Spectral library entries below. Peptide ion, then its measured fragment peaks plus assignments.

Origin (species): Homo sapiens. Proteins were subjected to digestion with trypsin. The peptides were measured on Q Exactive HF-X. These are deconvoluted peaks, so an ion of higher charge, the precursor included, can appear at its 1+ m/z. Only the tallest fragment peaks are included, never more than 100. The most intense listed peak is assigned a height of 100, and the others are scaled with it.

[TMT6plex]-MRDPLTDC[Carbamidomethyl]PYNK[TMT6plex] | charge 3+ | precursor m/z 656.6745
101.071	4	?
110.071	14	?
112.050	8	?
120.081	11	?
133.043	9	immonium C(cam)
136.062	13	?
136.076	10	immonium Y
156.123	4	?
158.136	4	?
173.150	10	?
175.119	5	?
175.156	4	?
182.092	3	?
186.153	4	?
188.160	5	?
215.139	4	?
230.170	100	cleaved tag
233.129	4	?
243.134	4	?
248.181	4	?
273.212	3	?
288.203	4	?
301.206	9	?
313.244	3	?
315.202	4	?
330.271	5	?
331.218	4	?
343.254	4	?
359.213	10	?
372.244	5	?
376.275	39	y1
405.350	3	?
405.372	4	?
415.287	3	?
430.286	3	?
458.281	13	?
472.769	3	?
473.292	4	y2-17
473.328	44	?
487.272	26	?
490.318	22	y2
513.334	4	?
544.330	21	?
558.343	3	?
560.354	11	?
561.327	3	?
572.324	39	?
586.341	4	?
586.414	4	?
595.796	7	?
615.311	11	b3-17
629.383	3	?
629.418	7	?
632.338	35	b3
652.914	4	?
653.382	16	y3
709.112	5	?
718.443	6	?
750.435	25	y4
796.550	12	?
800.488	4	?
802.494	5	?
814.479	6	?
826.535	6	?
830.442	3	?
844.529	17	?
910.466	11	y5
929.619	23	?
943.531	6	b6
957.613	50	?
1042.704	19	?
1058.549	70	b7
1070.697	58	?
1087.723	8	?
1154.675	18	?
1156.194	4	?
1157.682	24	?
1159.197	4	?
1170.760	25	?
1198.757	91	?
1210.830	17	?
1218.580	8	b8
1267.779	23	?
1284.805	37	?
1295.776	7	?
1415.818	15	?
1683.112	14	?
1786.880	10	?
1802.100	5	?
1812.881	19	?
1830.090	5	?
1883.095	4	?
1969.124	20	?
2012.238	5	?
2039.238	9	?
2382.503	4	?
2396.472	8	?
2451.497	7	?
2467.509	53	?
2470.513	32	?
Estimated confidence: 99%